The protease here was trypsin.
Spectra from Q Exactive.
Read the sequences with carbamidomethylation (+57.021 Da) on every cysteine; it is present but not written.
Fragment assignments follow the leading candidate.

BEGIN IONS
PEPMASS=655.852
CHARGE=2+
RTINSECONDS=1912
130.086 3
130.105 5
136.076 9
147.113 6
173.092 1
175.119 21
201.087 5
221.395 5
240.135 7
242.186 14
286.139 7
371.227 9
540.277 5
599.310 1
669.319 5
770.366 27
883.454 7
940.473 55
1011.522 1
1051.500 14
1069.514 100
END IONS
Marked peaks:
mz,ion
175.119,y(1)+ +R
540.277,y(4)+ +TTY
669.319,y(5)+ +E
770.366,y(6)+ +T
883.454,y(7)+ +L
940.473,y(8)+ +G
1069.514,y(9)+ +E
599.310,y(10)++ +K
242.186,b(2)+ +IK
371.227,b(3)+ +E
1051.500,y(9)-H2O+
136.076,Imm-Y
Top hit: IKEGLTETTYR (very high)
Modified residues: none | Calculated mass: 1309.6878 Da | Measured neutral mass: 1309.689 Da